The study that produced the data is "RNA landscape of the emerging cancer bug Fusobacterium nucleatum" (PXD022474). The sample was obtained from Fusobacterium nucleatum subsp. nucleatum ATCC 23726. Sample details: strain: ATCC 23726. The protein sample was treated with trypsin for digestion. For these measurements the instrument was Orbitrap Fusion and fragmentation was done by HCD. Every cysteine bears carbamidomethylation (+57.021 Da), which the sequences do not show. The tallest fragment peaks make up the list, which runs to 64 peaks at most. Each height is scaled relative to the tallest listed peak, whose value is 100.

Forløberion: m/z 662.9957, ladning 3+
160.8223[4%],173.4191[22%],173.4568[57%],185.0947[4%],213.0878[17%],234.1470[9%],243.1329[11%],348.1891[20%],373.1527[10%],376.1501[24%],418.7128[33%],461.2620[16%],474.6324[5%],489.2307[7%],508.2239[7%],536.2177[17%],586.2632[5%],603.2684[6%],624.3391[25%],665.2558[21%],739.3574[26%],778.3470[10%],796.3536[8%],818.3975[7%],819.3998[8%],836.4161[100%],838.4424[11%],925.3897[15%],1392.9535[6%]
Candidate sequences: {"EGFGYELELIPDYLNSK": "probable"}
Mods: none; Chemical formula: C92H135N19O30; Explained intensity: 71%; Bond coverage: 7 of 16; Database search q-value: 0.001
Annotated peaks:
234.1470 y_2
348.1891 y_3
624.3391 y_5
739.3574 y_6
836.4161 y_7
418.7128 y_7++
796.3536 b_7
925.3897 b_8
818.3975 y_7-H2O
819.3998 y_7-NH3
373.1527 b_4-H2O
536.2177 b_5-H2O
665.2558 b_6-H2O
778.3470 b_7-H2O
185.0947 PD-CO internal
213.0878 PD internal
243.1329 EL internal
376.1501 PDY internal